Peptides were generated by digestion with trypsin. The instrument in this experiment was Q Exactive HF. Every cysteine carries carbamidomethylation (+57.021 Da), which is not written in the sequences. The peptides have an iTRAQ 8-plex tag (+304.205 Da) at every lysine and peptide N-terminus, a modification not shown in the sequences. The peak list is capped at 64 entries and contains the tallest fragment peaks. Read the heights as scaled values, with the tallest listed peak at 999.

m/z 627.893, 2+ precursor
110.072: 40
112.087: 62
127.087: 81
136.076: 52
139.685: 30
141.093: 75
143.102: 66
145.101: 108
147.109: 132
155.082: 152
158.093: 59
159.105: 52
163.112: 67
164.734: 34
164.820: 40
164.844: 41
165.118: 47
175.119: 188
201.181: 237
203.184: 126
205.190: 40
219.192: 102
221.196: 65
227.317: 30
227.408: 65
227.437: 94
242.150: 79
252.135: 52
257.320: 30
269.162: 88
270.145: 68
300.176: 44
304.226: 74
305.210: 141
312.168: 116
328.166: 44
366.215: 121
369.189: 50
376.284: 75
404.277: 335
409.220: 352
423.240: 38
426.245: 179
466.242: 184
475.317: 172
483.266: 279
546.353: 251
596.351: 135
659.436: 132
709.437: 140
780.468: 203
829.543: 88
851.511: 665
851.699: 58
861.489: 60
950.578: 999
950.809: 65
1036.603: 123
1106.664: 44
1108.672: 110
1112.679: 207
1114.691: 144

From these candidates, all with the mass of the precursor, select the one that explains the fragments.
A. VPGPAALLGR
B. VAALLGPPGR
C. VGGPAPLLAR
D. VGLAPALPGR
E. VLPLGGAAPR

Final answer: B, VAALLGPPGR. Matched b and y ions per candidate: 3 for A, 12 for B, 3 for C, 3 for D and 3 for E.

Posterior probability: 0.99
Annotated peaks: 851.51 (y9+), 409.22 (y4-NH3+), 404.28 (b1+), 483.27 (y5+), 546.35 (b3+), 780.47 (y8+), 175.12 (y1+), 466.24 (y5-NH3+), 426.25 (y4+), 475.32 (b2+), 155.08 (internal GP), 305.21 (intact tag), 709.44 (y7+), 596.35 (y6+), 659.44 (b4+), 312.17 (y3-NH3+), 829.54 (b6+), 127.09 (internal GP-CO), 376.28 (a1+), 112.09 (imm(R-NH3)), 158.09 (y1-NH3+), 252.14 (internal GPP)